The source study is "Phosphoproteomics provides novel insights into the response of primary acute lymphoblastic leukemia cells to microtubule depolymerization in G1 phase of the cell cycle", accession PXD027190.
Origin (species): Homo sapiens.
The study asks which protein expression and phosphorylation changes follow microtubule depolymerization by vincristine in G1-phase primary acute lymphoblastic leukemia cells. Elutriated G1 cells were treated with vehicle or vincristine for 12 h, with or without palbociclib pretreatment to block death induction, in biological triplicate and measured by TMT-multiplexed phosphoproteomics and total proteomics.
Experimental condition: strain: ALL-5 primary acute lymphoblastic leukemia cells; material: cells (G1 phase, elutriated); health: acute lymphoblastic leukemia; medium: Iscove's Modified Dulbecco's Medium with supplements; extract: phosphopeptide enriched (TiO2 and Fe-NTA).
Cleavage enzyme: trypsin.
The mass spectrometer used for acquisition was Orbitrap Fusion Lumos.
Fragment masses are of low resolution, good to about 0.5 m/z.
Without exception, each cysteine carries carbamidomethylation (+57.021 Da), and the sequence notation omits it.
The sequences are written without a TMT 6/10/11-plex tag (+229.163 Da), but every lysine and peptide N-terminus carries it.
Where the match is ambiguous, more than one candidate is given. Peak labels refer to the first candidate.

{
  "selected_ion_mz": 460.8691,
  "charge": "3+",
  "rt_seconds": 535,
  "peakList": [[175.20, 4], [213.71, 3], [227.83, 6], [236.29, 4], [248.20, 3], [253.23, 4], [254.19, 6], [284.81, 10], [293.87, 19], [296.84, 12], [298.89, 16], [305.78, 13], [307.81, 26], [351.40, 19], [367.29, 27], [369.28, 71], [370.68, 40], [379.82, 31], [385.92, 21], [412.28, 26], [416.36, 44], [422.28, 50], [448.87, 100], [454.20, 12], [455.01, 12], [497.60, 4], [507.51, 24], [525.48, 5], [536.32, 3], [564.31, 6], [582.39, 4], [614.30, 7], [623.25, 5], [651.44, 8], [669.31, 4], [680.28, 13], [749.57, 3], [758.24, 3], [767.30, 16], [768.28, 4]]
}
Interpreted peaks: 175.20 (y1), 369.28 (y3), 536.32 (y4), 623.25 (y5), 680.28 (y6), 767.30 (y7), 507.51 (y9²⁺), 367.29 (b1), 454.20 (b2), 227.83 (b2²⁺), 614.30 (b3), 307.81 (b3²⁺), 351.40 (b4²⁺), 758.24 (b5), 379.82 (b5²⁺), 254.19 (y2-H2O), 582.39 (y6-H3PO4), 669.31 (y7-H3PO4), 370.68 (b5-H2O²⁺), 768.28 (y7 iso1)
Plausible peptides:
- HSCSGSS[+79.9663]PPR (confidence 98%)
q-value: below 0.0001
Taxon: Homo sapiens